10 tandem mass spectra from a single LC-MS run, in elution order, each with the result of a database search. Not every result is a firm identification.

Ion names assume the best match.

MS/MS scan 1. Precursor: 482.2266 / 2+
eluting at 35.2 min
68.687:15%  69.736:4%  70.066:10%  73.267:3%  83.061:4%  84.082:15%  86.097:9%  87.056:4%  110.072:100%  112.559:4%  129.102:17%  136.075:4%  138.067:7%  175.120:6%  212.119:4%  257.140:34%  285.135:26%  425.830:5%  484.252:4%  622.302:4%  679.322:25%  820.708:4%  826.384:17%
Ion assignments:
175.120,y1 +R
622.302,y6
679.322,y7 +G
826.384,y8 +F
285.135,b2 +HF
257.140,a2
110.072,immonium H
Proposed peptide: HFGMGTSAR
Conf.: near certain

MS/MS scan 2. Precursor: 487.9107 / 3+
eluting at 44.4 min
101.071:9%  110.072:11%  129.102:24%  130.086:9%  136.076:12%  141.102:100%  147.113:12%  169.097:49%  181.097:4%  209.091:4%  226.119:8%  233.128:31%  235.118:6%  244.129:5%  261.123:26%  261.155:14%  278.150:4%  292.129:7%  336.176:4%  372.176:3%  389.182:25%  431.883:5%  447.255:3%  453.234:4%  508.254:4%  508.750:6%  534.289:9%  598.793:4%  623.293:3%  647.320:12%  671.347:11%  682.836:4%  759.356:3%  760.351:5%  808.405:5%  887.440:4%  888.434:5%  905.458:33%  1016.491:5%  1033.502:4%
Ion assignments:
147.113,y1 +K
261.155,y2 +N
447.255,y4 +SV
534.289,y5 +S
671.347,y6 +H
336.176,y6²⁺
808.405,y7 +H
905.458,y8 +P
453.234,y8²⁺
598.793,y10²⁺ +YQ
647.320,y11²⁺ +P
431.883,y11³⁺
682.836,y12²⁺ +A
169.097,b2 +PA
129.102,y1-H2O
130.086,y1-NH3
244.129,y2-NH3
887.440,y8-H2O
888.434,y8-NH3
1016.491,y9-NH3
508.254,y9-H2O²⁺
508.750,y9-NH3²⁺
141.102,a2
226.119,int(QP)
233.128,int(PY-CO)
235.118,int(PH)
261.123,int(PY)
292.129,int(YQ)
372.176,int(PHH)
389.182,int(PYQ)
623.293,int(PYQPH)
760.351,int(PYQPHH)
101.071,immonium Q
110.072,immonium H
136.076,immonium Y
Proposed peptide: PAPYQPHHSSVNK
Conf.: near certain

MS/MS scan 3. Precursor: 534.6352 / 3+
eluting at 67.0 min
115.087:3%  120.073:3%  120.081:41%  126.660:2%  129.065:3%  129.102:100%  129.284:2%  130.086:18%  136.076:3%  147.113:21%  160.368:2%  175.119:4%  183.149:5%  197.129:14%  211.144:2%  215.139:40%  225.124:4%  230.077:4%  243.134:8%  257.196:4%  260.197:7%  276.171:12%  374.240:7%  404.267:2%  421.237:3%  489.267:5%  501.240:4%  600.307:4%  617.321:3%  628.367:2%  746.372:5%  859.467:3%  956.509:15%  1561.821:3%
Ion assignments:
147.113,y1 +K
260.197,y2 +I
374.240,y3 +N
489.267,y4 +N(+0.98)
617.321,y5 +Q
746.372,y6 +E
956.509,y8 +PL
243.134,b2 +EL
129.102,y1-H2O
130.086,y1-NH3
225.124,b2-H2O
215.139,a2
183.149,int(PL-CO)
211.144,int(PL)
230.077,int(N(+0.98)N)
257.196,int(KK)
276.171,int(FK)
404.267,int(FKK)
120.081,immonium F
Proposed peptide: ELFKKPLEQN(+0.98)NIK
Conf.: very likely
Other candidates: ELFKKPLEQNN(+0.98)IK [long shot]
Positional isomers that this scan does not fully resolve.

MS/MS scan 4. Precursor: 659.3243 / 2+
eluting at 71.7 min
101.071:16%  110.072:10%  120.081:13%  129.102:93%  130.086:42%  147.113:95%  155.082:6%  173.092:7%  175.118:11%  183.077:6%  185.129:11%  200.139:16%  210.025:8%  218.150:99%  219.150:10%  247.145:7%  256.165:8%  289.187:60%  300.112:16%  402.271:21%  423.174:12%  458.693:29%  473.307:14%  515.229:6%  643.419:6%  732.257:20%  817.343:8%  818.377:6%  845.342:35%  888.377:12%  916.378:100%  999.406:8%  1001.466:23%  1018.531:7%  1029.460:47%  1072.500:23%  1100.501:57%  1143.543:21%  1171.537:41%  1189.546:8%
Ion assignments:
147.113,y1 +K
218.150,y2 +A
289.187,y3 +A
402.271,y4 +L
473.307,y5 +A
643.419,y7 +GL
1018.531,y11
300.112,b2 +C(+39.99)R
732.257,b7
845.342,b8 +L
423.174,b8²⁺
916.378,b9 +A
458.693,b9²⁺
1029.460,b10 +L
515.229,b10²⁺
1100.501,b11 +A
1171.537,b12 +A
129.102,y1-H2O
130.086,y1-NH3
200.139,y2-H2O
817.343,a8
888.377,a9
1001.466,a10
1072.500,a11
1143.543,a12
185.129,int(LA)
256.165,int(ALA)
Proposed peptide: C(+39.99)RGTGC(+57.02)GLALAAK
Conf.: likely

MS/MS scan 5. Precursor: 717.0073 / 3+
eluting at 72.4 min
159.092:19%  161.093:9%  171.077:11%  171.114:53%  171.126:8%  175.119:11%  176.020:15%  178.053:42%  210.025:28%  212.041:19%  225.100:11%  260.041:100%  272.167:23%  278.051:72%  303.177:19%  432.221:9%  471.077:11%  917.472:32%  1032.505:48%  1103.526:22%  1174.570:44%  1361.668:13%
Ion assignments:
175.119,y1 +R
303.177,y2 +Q
432.221,y3 +E
917.472,y7
1032.505,y8 +N(+0.98)
1103.526,y9 +A
1174.570,y10 +A
171.114,b2 +VA
159.092,immonium W
Proposed peptide: VATSTEEAWAAN(+0.98)EVEKEQR
Conf.: very likely

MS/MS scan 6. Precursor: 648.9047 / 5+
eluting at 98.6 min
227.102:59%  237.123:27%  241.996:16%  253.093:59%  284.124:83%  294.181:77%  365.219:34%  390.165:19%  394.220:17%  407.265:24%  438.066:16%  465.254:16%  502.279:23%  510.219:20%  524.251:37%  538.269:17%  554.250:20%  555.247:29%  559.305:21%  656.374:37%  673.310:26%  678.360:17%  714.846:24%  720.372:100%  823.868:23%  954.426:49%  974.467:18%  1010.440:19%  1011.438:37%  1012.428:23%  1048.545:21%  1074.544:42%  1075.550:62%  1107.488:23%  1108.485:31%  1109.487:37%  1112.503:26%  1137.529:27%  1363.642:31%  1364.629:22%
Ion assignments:
237.123,y2 +AF
365.219,y3 +K
502.279,y4 +H
559.305,y5 +G
974.467,y9
1137.529,y10 +Y
1363.642,y12 +PE
823.868,y15²⁺ +PDA
253.093,b2 +HD
673.310,b12²⁺
714.846,b13-H2O²⁺
284.124,int(PDA)
390.165,int(PEY)
394.220,int(AGHK)
510.219,int(PDAPE)
Proposed peptide: HDYNGPSHRAPITFPDAPEYTNEAGHKAF selected as M+1
Conf.: very likely

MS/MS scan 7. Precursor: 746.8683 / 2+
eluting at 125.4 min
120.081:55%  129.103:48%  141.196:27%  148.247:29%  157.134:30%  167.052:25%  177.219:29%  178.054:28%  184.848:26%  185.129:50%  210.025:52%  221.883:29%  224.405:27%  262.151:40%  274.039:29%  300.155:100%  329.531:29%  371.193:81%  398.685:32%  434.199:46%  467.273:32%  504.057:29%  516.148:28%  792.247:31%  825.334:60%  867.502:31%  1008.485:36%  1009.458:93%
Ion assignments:
262.151,y2 +SR
434.199,y4 +GN(+0.98)
825.334,y7 +FED
1009.458,y9 +AI
185.129,b2 +LA
300.155,b3 +D
371.193,b4 +A
157.134,a2
120.081,immonium F
Proposed peptide: LADAIAIFEDGN(+0.98)SR
Conf.: near certain

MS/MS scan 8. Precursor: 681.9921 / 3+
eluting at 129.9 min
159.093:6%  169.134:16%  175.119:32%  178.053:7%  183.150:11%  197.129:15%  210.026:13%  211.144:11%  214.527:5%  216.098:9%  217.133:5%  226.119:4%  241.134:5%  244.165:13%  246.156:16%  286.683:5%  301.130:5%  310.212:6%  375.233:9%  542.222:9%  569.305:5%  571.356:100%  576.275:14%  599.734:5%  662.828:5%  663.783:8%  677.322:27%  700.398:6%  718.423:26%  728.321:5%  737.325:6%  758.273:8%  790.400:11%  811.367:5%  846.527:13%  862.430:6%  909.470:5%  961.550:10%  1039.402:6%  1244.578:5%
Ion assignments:
175.119,y1 +R
375.233,y3 +SI
571.356,y5 +PV
718.423,y6 +F
846.527,y7 +K
961.550,y8 +D
662.828,y11²⁺ +PID(+37.95)
216.098,b2 +TN
663.783,b11²⁺
737.325,b12²⁺ +F
728.321,b12-H2O²⁺
169.134,int(PV-CO)
183.150,int(PI-CO)
197.129,int(PV)
211.144,int(PI)
Proposed peptide: TNEFIDPIDDKFPVSIR with a calcium ion in place of two protons (+37.947 Da) (unlocalised)
Conf.: very likely

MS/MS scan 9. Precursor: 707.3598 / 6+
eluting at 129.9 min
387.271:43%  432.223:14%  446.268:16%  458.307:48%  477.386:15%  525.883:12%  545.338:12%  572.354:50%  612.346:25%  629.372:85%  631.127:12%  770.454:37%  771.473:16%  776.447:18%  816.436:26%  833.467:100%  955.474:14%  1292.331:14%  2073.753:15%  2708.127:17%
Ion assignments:
387.271,y3 +LVR
458.307,y4 +A
572.354,y5 +N
629.372,y6 +G
776.447,y7 +F
833.467,y8 +G
432.223,b5
612.346,y6-NH3
816.436,y8-NH3
Proposed peptide: GFGLGPHGHSPQHDTTHFNTLEAEQQRVNVLGFGNALVR selected as M+1
Conf.: toss-up

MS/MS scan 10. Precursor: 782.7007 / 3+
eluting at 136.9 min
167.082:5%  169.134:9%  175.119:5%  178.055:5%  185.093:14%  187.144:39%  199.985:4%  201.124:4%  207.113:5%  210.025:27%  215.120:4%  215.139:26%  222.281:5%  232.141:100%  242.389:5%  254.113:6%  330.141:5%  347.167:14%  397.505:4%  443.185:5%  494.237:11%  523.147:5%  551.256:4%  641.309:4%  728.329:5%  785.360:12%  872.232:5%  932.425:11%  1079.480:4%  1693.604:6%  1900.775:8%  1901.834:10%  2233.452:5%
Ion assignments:
175.119,y1 +R
232.141,y2 +G
347.167,y3 +N(+0.98)
494.237,y4 +F
641.309,y5 +F
728.329,y6 +S
785.360,y7 +G
932.425,y8 +F
215.139,b2 +LT
330.141,y3-NH3
187.144,a2
167.082,int(PS-H2O)
185.093,int(PS)
Proposed peptide: LTPSSEYDRAFFFGSFFN(+0.98)GR
Conf.: near certain

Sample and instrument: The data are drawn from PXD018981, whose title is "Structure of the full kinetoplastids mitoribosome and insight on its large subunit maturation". Organisms in this study: Leishmania tarentolae and Trypanosoma cruzi cruzi. The proteins underwent trypsin digestion. Mass spectrometer used: Q Exactive.